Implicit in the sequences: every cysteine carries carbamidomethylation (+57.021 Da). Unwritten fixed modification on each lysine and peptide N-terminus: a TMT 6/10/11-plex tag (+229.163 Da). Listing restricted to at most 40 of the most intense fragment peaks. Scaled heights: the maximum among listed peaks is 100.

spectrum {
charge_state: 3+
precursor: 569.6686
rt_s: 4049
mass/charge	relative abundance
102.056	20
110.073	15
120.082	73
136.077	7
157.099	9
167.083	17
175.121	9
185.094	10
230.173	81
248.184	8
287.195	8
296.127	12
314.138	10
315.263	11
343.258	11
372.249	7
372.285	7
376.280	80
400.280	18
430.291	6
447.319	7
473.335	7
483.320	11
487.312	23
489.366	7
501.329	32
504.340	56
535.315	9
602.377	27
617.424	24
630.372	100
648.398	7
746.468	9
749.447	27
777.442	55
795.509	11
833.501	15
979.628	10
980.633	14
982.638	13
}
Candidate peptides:
- GLTEFPSELQK [confident]
Mods: only the fixed ones | Molecular formula: C72[13C]8H129N15[15N]2O23 | Mass error: +10.7 ppm | Intensity explained: 83% | Cleavages seen: 10 of 10 | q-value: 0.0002 | Measured neutral mass: 1705.984 Da | Order not shown by the fragments: none
Ions assigned: 376.280 = y1+, 504.340 = y2+, 617.424 = y3+, 746.468 = y4+, 833.501 = y5+, 287.195 = b1+, 400.280 = b2+, 501.329 = b3+, 630.372 = b4+, 777.442 = b5+, 487.312 = y2-NH3+, 483.320 = b3-H2O+, 372.285 = a2+, 473.335 = a3+, 602.377 = a4+, 749.447 = a5+, 157.099 = internal PS-CO, 167.083 = internal PS-H2O, 185.094 = internal PS, 296.127 = internal PSE-H2O, 314.138 = internal PSE, 102.056 = imm E, 120.082 = imm F, 230.173 = whole tag

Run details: The sample: organism: Mus musculus; material: skin; treatment: vehicle (propylene glycol, ethanol, water); time: 1 week; fraction: 4. Enzyme: trypsin. Instrument and fragmentation method: Q Exactive, HCD.